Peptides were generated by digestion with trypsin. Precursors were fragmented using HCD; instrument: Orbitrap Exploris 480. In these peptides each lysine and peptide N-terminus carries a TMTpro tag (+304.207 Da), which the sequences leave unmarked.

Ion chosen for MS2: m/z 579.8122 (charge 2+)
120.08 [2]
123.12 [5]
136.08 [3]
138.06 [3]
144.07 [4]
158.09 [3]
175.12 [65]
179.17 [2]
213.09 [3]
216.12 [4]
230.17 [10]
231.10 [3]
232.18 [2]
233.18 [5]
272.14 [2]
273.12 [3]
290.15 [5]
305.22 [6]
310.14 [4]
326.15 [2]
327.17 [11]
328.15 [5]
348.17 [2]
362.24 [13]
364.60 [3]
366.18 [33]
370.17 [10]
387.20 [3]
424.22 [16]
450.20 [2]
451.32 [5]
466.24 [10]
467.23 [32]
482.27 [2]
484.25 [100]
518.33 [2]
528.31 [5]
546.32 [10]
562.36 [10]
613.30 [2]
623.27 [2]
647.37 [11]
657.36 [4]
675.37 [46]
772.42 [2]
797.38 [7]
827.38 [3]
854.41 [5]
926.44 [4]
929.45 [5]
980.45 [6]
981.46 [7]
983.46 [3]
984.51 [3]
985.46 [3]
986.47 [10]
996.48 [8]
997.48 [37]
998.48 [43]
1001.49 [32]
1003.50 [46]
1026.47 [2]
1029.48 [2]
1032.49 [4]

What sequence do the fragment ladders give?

The precursor m/z of 579.8122 at charge 2+ translates to a neutral mass of 1157.610 Da.

y series | from C-terminus | start H2O + H+ (19.018):
y1 175.12: +156.10 = R
y2 290.15: +115.03 = D
y3 387.20: +97.05 = P
y4 484.25: +97.05 = P
y5 613.30: +129.05 = E
y7 797.38: +184.08 = a gap consistent with P + S
The gap from the last y ion to the whole peptide (MH+) is 361.24, which corresponds to G with the terminal +304.21

For the b series, read from the N-terminus and start from a proton (1.007):
b1 362.24: +361.23 = G with the terminal +304.21
b3 546.32: +184.08 = a gap consistent with P + S
b4 675.37: +129.05 = E
b5 772.42: +97.05 = P
b7 984.51: +212.09 = a gap consistent with D + P
MH+ less water exceeds the last b ion by 156.10, corresponding to R

So far the sequence reads G[184.08 Da]EPPDR, with masses in place of the unread parts.

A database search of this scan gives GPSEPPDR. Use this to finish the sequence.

184.08: PS, 184.085 by calculation
Its calculated mass is 1157.600 Da, and the precursor gives 1157.610.

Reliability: confident
What each peak is: y1 at 175.12; y2 at 290.15; y3 at 387.20; y4 at 484.25; y5 at 613.30; y7 at 797.38; b1 at 362.24; b3 at 546.32; b4 at 675.37; b5 at 772.42; b7 at 984.51; y1-NH3 at 158.09; y2-H2O at 272.14; y2-NH3 at 273.12; y3-NH3 at 370.17; y4-H2O at 466.24; y4-NH3 at 467.23; b3-H2O at 528.31; b4-H2O at 657.36; a3 at 518.33; a4 at 647.37; PD internal at 213.09; PPD internal at 310.14; PSEPPD internal at 623.27; intact tag at 305.22